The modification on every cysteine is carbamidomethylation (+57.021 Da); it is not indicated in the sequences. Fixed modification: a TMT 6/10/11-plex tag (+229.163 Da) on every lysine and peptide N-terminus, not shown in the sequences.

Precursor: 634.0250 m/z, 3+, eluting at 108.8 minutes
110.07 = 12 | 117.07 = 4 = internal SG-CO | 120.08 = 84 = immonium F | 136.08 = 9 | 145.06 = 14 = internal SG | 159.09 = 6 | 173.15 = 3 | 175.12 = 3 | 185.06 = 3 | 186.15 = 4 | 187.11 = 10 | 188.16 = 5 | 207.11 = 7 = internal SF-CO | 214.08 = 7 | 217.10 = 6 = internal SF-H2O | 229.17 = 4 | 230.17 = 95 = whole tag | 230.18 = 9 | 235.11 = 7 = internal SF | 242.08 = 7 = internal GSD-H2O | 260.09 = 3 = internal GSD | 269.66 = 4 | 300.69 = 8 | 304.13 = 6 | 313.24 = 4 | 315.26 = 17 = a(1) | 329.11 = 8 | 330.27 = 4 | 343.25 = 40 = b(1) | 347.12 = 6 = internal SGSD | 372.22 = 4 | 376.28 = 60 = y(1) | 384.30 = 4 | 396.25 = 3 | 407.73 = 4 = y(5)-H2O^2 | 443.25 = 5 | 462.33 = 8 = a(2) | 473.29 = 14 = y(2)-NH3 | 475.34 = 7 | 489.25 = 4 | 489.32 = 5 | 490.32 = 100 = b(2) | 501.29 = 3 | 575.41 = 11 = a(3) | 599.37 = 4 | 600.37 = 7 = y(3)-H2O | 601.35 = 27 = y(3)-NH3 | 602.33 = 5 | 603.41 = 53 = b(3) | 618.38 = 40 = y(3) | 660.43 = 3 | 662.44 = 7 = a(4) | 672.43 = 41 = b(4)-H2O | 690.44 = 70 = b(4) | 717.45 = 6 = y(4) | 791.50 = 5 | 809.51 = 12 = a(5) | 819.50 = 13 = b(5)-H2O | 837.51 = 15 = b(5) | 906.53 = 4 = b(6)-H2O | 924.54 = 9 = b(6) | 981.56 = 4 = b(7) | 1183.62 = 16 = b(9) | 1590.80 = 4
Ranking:
- LFLSFSGSDVQNK [very strong]
PTMs: only the fixed ones
Formula: C81[13C]8H140N18[15N]2O25
Monoisotopic mass: 1899.0508 Da
Precursor error: +1.3 ppm
Matched intensity: 83%
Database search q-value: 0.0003
Protein match: Sorting nexin-8 (SNX8, Q9Y5X2)
Location: 173-185
Precursor neutral mass: 1899.053 Da

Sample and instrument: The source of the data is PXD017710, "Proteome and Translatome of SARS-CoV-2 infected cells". Sampled organism(s): Homo sapiens. Sample details: run type: fraction series; material: cells; fraction: 7. The protease here was trypsin. The spectra come from Q Exactive HF, and fragmentation was by HCD.